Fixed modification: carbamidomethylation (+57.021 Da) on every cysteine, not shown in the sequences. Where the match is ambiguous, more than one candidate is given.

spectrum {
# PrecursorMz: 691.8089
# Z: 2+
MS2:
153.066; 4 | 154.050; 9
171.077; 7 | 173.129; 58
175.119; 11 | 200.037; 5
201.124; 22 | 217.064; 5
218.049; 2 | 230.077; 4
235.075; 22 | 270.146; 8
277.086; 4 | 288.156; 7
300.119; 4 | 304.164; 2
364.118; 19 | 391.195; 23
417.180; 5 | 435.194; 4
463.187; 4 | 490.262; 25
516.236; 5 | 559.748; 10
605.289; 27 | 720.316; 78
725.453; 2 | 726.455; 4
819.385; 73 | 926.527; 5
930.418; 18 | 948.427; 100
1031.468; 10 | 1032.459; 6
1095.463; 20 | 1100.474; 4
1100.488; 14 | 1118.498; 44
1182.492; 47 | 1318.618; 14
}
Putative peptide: SLSM[+15.9949]EVDDVSER
ID confidence: 99%
Other contenders: n/a
PTMs: oxidation on M4
Chemical formula: C54H91N15O25S
Monoisotopic mass: 1381.6031 Da
Mass error: +0.1 ppm
Share of listed intensity explained: 87%
Bond coverage: 10 of 11
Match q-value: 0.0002
Observed mass: 1381.603 Da
Order not shown by the fragments: S1-L2
Labelled peaks: 173.13 = a2, 175.12 = y1, 201.12 = b2, 217.06 = internal SM[+15.9949]-H2O, 235.08 = internal SM[+15.9949], 270.15 = b3-H2O, 277.09 = internal M[+15.9949]E, 288.16 = b3, 304.16 = y2, 364.12 = internal SM[+15.9949]E, 391.20 = y3, 417.18 = b4-H2O, 435.19 = b4, 463.19 = internal SM[+15.9949]EV, 490.26 = y4, 605.29 = y5, 720.32 = y6, 819.39 = y7, 930.42 = y8-H2O, 948.43 = y8, 1031.47 = y9-CH4SO, 1095.46 = y9, 1118.50 = y10-CH4SO, 1182.49 = y10

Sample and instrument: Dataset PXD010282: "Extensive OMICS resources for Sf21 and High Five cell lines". Species in the dataset: Spodoptera frugiperda and Trichoplusia ni. Sample details: strain: High Five; material: cells; extract: tryptic peptides, high pH reversed-phase prefractionated; method: MaxQuant Andromeda peak list, HCD FTMS. Peptides were generated by digestion with trypsin. Fragment m/z values are singly charged equivalents where a charge could be assigned, and as recorded otherwise.